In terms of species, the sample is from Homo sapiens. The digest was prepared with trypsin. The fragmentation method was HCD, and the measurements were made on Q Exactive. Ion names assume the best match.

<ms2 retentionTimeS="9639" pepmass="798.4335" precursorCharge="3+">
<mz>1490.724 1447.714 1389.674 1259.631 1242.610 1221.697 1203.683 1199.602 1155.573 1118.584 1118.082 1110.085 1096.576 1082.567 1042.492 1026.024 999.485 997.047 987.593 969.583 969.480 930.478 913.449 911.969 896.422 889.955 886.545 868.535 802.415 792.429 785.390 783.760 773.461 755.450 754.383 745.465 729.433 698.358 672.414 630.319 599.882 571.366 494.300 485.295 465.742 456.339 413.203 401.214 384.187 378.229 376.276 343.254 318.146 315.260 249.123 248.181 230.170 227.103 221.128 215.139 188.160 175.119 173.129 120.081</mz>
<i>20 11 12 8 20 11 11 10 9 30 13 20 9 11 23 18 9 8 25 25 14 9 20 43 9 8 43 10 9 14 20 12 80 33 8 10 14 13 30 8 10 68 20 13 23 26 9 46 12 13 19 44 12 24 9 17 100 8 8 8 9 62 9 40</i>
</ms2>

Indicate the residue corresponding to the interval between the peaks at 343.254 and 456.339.
The spacing of 113.085 matches leucine or isoleucine (L/I), whose residue mass is 113.084.

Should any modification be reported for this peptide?
Yep: a TMT 6/10/11-plex tag on the N-terminus.

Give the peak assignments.
y1 +R 175.119, y3 +PE 401.214, y7 802.415, y8 +Q 930.478, y8++ 465.742, y11 +SLE 1259.631, y11++ 630.319, y13++ +TF 754.383, y16++ +TTI 911.969, y17++ +D 969.480, y18++ +L 1026.024, b1 +(+229.16)-L 343.254, b2 +L 456.339, b3 +D 571.366, b4 +T 672.414, b5 +T 773.461, b6 +I 886.545, b7 +T 987.593, b9 +FS 1221.697, b16++ 997.047, b18++ +PE 1110.085, y3-NH3 384.187, y6-NH3 698.358, y7-NH3 785.390, y8-NH3 913.449, y9-NH3 1042.492, y10-NH3 1155.573, y11-NH3 1242.610, y12-NH3 1389.674, y13-NH3 1490.724, b5-H2O 755.450, b6-H2O 868.535, b7-H2O 969.583, b9-H2O 1203.683, a1 315.260, a5 745.465, precursor-H2O+++ 792.429, int TI 215.139, int TF-CO 221.128, int PE 227.103, int TF 249.123, immonium F 120.081, cleaved tag 230.170

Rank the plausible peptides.
1. (+229.16)-LLDTTITFSLEQSGTRPER 99%

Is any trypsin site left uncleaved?
Missed cleavages: none.

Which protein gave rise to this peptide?
ER membrane protein complex subunit 1 (EMC1, Q8N766), residues 386 to 404.